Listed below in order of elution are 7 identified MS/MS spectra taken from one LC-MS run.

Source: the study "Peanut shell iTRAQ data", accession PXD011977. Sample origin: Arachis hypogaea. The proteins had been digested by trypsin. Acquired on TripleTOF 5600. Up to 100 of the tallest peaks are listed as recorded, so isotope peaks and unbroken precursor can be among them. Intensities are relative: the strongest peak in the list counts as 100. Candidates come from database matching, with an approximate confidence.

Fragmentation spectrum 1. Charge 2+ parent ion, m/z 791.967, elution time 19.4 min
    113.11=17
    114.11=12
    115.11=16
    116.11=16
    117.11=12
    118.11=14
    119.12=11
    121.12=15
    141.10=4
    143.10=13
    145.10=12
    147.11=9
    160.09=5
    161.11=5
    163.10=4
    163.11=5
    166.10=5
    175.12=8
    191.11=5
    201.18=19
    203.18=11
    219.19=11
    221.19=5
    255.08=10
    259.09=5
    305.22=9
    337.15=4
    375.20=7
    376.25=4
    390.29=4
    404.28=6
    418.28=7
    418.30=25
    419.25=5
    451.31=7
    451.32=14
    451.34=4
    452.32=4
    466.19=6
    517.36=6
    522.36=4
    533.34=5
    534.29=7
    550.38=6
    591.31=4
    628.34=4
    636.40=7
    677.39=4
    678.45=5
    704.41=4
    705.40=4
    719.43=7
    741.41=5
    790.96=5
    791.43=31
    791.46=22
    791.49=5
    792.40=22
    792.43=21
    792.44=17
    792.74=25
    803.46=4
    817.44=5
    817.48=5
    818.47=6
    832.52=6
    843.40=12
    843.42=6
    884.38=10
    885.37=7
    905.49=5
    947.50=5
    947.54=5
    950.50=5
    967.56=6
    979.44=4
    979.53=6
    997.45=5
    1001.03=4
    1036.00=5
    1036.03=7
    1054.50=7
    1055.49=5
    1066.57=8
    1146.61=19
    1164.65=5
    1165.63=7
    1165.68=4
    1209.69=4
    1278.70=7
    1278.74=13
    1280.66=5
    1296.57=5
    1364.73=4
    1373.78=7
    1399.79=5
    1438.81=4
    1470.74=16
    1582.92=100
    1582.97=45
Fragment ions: 451.32 = y1 +K(itraq8), 522.36 = y2 +A, 636.40 = y3 +N, 979.53 = y6 +DLN(deam), 1066.57 = y7 +S, 1165.63 = y8 +V, 418.30 = b1 +(itraq8)-L, 517.36 = b2 +V, 719.43 = b4 +SD, 832.52 = b5 +L, 947.54 = b6 +N(deam), 305.22 = intact tag, 113.11 = reporter ion, 114.11 = reporter ion, 115.11 = reporter ion, 116.11 = reporter ion, 117.11 = reporter ion, 118.11 = reporter ion, 119.12 = reporter ion, 121.12 = reporter ion
Call: (itraq8)-LVSDLN(deam)NAK(itraq8) - fairly confident
Molecular formula: C55[13C]14H119N17[15N]2O22; Calculated mass: 1581.9187 Da; Share of listed intensity explained: 23%; Backbone bonds with an ion: 8 of 8; Species: Arachis hypogaea

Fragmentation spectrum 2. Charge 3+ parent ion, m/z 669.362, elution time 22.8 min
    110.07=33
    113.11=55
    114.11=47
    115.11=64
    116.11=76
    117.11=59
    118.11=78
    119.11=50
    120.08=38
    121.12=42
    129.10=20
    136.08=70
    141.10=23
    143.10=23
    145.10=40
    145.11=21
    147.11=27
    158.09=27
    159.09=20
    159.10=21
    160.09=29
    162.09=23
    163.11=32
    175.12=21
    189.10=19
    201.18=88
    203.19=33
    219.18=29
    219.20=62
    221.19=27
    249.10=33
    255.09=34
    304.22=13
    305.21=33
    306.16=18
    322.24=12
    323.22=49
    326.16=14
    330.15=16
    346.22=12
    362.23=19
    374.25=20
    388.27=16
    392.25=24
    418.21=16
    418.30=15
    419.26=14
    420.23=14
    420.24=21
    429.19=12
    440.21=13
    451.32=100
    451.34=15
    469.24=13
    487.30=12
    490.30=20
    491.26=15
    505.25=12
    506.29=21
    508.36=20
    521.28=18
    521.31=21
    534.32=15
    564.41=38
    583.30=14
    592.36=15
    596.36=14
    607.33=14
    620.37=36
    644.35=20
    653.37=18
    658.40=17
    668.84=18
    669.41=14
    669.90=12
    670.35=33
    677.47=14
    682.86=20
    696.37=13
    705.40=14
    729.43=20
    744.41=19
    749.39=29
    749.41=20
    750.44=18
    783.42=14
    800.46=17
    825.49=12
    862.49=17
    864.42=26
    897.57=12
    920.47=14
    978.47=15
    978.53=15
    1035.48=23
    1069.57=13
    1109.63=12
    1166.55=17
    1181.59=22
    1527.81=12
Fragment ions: 451.32 = y1 +K(itraq8), 564.41 = y2 +L, 677.47 = y3 +L, 897.57 = y5 +GY, 392.25 = b1 +(itraq8)-S, 521.28 = b2 +E, 620.37 = b3 +V, 749.39 = b4 +E, 864.42 = b5 +N(deam), 978.47 = b6 +N, 1166.55 = b8 +MG, 506.29 = y6-NH3^2, 592.36 = a3, 136.08 = immonium Y, 305.21 = intact tag, 113.11 = reporter ion, 114.11 = reporter ion, 115.11 = reporter ion, 116.11 = reporter ion, 117.11 = reporter ion, 118.11 = reporter ion, 119.11 = reporter ion, 121.12 = reporter ion
Call: (itraq8)-SEVEN(deam)NMGYLLK(itraq8) - fairly confident
Molecular formula: C74[13C]14H144N20[15N]2O28S; Calculated mass: 2005.0652 Da; Share of listed intensity explained: 37%; Backbone bonds with an ion: 11 of 11

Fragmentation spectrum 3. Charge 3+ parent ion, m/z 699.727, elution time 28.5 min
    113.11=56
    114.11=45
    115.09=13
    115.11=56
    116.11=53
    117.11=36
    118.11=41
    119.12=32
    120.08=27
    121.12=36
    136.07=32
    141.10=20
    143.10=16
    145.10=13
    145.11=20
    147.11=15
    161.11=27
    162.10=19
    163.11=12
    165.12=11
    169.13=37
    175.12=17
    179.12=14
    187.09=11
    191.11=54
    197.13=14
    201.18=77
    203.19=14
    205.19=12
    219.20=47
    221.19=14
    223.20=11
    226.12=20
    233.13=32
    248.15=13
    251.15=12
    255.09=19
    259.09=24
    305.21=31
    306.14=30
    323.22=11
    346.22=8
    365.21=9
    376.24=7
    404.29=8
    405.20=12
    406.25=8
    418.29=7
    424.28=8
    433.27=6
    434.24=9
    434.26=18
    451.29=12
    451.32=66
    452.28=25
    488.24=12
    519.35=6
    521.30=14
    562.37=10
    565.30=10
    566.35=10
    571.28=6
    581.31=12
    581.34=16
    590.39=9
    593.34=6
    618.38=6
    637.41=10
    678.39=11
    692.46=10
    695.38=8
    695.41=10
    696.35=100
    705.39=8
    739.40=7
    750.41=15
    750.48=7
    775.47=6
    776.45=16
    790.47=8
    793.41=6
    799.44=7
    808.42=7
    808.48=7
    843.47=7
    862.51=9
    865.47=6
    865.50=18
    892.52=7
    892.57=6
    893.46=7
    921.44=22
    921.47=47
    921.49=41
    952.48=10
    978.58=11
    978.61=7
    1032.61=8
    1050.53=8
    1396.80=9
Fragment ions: 451.32 = y1 +K(itraq8), 566.35 = y2 +D, 695.38 = y3 +E, 808.48 = y4 +L, 865.50 = y5 +G, 978.58 = y6 +L, 452.28 = b1 +(itraq8)-F, 696.35 = b3 +ED, 793.41 = b4 +P, 921.47 = b5 +Q, 790.47 = y4-H2O, 424.28 = a1, 305.21 = intact tag, 113.11 = reporter ion, 114.11 = reporter ion, 115.11 = reporter ion, 116.11 = reporter ion, 117.11 = reporter ion, 118.11 = reporter ion, 119.12 = reporter ion, 121.12 = reporter ion
Call: (itraq8)-FEDPQPVLGLEDK(itraq8) with an M+2 precursor - confident
Molecular formula: C81[13C]14H151N21[15N]2O29; Calculated mass: 2094.1458 Da; Share of listed intensity explained: 37%; Backbone bonds with an ion: 10 of 12; Species: Arachis hypogaea

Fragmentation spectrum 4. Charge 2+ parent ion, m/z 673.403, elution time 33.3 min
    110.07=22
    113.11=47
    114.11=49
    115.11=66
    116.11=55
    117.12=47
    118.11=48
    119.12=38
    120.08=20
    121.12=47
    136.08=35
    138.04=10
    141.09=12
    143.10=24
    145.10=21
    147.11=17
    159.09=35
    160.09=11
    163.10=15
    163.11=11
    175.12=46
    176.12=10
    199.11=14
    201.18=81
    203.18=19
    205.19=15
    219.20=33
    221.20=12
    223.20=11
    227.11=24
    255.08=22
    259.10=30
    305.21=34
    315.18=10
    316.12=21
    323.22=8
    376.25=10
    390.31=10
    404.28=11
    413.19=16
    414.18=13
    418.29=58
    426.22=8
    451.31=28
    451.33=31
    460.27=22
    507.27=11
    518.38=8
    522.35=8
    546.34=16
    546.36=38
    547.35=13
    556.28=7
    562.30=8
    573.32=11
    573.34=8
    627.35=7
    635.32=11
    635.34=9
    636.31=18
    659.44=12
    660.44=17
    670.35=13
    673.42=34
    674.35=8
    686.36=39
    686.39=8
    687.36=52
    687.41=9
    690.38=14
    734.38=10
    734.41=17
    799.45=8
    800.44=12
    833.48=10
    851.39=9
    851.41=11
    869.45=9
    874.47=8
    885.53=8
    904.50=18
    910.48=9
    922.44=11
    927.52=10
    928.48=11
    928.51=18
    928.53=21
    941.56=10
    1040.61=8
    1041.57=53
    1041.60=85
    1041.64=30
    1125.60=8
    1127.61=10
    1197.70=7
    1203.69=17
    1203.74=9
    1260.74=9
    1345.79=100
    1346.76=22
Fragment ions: 175.12 = y1 +R, 460.27 = y3 +WV, 686.36 = y5 +PE, 799.45 = y6 +I, 927.52 = y7 +Q, 418.29 = b1 +(itraq8)-L, 546.36 = b2 +Q, 659.44 = b3 +I, 885.53 = b5 +PE, 910.48 = y7-NH3, 390.31 = a1, 159.09 = immonium W, 305.21 = intact tag, 113.11 = reporter ion, 114.11 = reporter ion, 115.11 = reporter ion, 116.11 = reporter ion, 117.12 = reporter ion, 118.11 = reporter ion, 119.12 = reporter ion, 121.12 = reporter ion, 176.12 = y1 iso1, 687.36 = y5 iso1, 928.53 = y7 iso1
Call: (itraq8)-LQIPEWVR with an M+1 precursor - fairly confident
Molecular formula: C56[13C]7H101N16[15N]O15; Calculated mass: 1343.7868 Da; Share of listed intensity explained: 37%; Backbone bonds with an ion: 5 of 7

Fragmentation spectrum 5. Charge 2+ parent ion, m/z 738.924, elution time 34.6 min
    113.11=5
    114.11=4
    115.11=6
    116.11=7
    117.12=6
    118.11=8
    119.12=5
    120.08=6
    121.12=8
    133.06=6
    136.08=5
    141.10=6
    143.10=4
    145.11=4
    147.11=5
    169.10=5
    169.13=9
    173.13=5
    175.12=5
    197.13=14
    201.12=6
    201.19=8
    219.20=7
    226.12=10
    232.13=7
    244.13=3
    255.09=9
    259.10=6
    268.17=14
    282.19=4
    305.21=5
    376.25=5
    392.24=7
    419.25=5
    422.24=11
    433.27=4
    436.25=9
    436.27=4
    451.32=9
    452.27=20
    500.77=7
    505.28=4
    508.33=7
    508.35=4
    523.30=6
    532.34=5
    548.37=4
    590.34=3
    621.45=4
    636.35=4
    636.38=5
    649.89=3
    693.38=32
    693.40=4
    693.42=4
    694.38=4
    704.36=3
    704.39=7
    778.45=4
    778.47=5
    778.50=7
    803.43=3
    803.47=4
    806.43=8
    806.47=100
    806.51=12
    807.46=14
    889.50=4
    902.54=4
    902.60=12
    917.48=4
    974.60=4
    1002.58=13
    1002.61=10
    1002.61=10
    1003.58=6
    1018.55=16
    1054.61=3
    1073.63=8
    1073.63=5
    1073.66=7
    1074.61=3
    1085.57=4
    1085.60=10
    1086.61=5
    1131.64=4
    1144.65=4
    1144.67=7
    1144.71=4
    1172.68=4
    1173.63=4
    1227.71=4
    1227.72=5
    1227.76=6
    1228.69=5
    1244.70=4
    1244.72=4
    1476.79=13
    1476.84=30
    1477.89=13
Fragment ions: 133.06 = y1 +N, 232.13 = y2 +V, 436.25 = b1 +(itraq8)-M, 636.38 = b3 +SL, 693.38 = b4 +G, 806.47 = b5 +L, 1002.61 = b7 +PV, 1073.63 = b8 +A, 1144.67 = b9 +A, 505.28 = b2-H2O, 1227.71 = b10-H2O, 974.60 = a7, 1476.84 = prec, 244.13 = internal-AAT, 305.21 = intact tag, 113.11 = reporter ion, 114.11 = reporter ion, 115.11 = reporter ion, 116.11 = reporter ion, 117.12 = reporter ion, 118.11 = reporter ion, 119.12 = reporter ion, 121.12 = reporter ion
Call: (itraq8)-MSLGLPVAATVN - confident
Molecular formula: C58[13C]7H113N16[15N]O19S; Calculated mass: 1475.8325 Da; Share of listed intensity explained: 36%; Backbone bonds with an ion: 9 of 11

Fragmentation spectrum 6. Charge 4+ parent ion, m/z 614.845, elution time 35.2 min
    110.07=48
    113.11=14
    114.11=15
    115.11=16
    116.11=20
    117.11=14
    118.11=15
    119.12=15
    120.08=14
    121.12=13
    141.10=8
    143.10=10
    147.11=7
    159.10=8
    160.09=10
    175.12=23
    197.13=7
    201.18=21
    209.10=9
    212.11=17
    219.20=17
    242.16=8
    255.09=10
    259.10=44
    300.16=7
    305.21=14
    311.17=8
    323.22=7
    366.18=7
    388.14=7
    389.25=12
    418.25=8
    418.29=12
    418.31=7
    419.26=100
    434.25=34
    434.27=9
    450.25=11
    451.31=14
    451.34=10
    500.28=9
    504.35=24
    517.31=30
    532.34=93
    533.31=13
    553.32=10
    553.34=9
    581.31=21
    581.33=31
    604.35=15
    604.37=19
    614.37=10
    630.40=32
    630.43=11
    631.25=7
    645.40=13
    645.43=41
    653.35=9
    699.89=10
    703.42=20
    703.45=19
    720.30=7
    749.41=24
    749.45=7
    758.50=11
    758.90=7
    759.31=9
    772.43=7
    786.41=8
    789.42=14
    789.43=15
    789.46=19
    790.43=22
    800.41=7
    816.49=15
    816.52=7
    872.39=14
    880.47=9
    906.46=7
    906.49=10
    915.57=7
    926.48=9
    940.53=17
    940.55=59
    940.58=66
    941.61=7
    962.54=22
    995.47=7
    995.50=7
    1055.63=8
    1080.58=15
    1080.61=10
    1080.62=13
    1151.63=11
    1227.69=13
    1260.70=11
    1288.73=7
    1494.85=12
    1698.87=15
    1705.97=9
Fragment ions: 175.12 = y1 +R, 389.25 = y3 +LT, 517.31 = y4 +Q, 630.40 = y5 +L, 940.55 = y8 +PNV, 699.89 = y12^2, 1698.87 = y15 +QGD, 906.46 = y16^2 +L, 419.26 = b1 +(itraq8)-N, 532.34 = b2 +L, 645.43 = b3 +I, 758.50 = b4 +L, 758.90 = b11^2, 500.28 = y4-NH3, 504.35 = a2, 311.17 = internal-PNV, 110.07 = immonium H, 113.11 = reporter ion, 114.11 = reporter ion, 115.11 = reporter ion, 116.11 = reporter ion, 117.11 = reporter ion, 118.11 = reporter ion, 119.12 = reporter ion
Call: (itraq8)-NLILQGDAHIDPNVLQLTR with a sodium ion in place of a proton (+21.982 Da); the site is not settled - fairly confident

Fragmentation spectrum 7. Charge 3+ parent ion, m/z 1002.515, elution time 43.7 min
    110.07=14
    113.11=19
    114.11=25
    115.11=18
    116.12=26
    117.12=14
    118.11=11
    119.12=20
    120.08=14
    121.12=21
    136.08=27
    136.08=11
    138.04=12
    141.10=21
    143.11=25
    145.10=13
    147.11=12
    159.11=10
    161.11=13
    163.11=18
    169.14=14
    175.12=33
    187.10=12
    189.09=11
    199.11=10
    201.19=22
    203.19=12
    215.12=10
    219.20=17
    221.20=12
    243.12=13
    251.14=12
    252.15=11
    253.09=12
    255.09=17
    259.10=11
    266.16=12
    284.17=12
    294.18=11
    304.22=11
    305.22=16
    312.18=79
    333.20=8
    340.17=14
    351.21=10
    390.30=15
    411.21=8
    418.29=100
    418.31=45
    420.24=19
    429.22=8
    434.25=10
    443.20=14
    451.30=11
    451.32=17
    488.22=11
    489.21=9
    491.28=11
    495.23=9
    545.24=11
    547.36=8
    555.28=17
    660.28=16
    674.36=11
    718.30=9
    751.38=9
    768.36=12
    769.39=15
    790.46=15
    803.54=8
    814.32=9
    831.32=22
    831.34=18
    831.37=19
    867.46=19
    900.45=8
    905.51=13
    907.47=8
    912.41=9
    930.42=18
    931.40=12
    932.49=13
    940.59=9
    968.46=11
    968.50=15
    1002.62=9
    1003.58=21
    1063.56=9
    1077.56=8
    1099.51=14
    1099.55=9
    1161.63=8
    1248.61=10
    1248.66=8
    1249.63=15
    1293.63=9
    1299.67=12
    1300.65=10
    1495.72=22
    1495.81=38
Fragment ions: 175.12 = y1 +R, 312.18 = y2 +H, 768.36 = y7, 867.46 = y8 +V, 968.50 = y9 +T, 1099.55 = y10 +M, 1299.67 = y12 +SL, 418.29 = b1 +(itraq8)-I, 790.46 = b4 +PQF, 905.51 = b5 +D, 1077.56 = b7 +GN(deam), 1248.61 = b9 +GN, 1099.51 = y21-H2O^2, 390.30 = a1, 545.24 = internal-PQFDG, 110.07 = immonium H, 136.08 = immonium Y, 305.22 = intact tag, 113.11 = reporter ion, 114.11 = reporter ion, 115.11 = reporter ion, 116.12 = reporter ion, 117.12 = reporter ion, 118.11 = reporter ion, 119.12 = reporter ion
Call: (itraq8)-IPQFDGN(deam)GNVYPVSLMTVNVGADHR - fairly confident
Molecular formula: C125[13C]7H205N36[15N]O41S; Calculated mass: 3004.5020 Da; Share of listed intensity explained: 35%; Backbone bonds with an ion: 12 of 24